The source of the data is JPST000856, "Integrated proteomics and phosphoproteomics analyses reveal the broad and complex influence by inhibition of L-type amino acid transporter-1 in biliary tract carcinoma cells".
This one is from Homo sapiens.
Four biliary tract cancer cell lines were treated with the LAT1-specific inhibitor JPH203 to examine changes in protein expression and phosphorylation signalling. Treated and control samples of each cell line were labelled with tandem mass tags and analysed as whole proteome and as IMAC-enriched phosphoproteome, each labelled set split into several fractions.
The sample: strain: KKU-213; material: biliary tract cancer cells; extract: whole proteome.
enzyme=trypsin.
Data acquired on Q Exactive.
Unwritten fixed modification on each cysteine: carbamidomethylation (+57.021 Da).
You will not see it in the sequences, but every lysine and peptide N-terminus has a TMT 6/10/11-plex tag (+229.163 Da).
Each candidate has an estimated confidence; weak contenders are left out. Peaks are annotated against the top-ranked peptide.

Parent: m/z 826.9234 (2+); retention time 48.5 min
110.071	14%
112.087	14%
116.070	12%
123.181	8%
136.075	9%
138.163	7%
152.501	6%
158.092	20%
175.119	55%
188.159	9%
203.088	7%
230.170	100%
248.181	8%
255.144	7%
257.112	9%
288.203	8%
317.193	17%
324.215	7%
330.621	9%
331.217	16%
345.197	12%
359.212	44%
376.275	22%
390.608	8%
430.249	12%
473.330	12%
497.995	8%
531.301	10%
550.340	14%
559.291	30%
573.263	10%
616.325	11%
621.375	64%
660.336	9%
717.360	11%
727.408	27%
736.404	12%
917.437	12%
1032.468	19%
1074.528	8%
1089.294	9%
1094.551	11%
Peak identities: 376.275: y1 +K; 550.340: y3 +SS; 621.375: y4 +A; 736.404: y5 +N(deam); 1094.551: y9; 359.212: b1 +E; 430.249: b2 +A; 559.291: b3 +E; 660.336: b4 +T; 717.360: b5 +G; 917.437: b7 +AE; 1032.468: b8 +N(deam); 331.217: a1; 531.301: a3; 230.170: whole tag
Possible sequences:
1. EAETGAEN(deam)ASSK | 99%
PTMs: deamidation on N8 | Error: +1.0 ppm | Backbone bonds with an ion: 9 of 11 | Protein match: Cyclin-G-associated kinase (GAK, O14976) | Location: 802-813 | Protein's organism: Homo sapiens | Order not shown by the fragments: A6-E7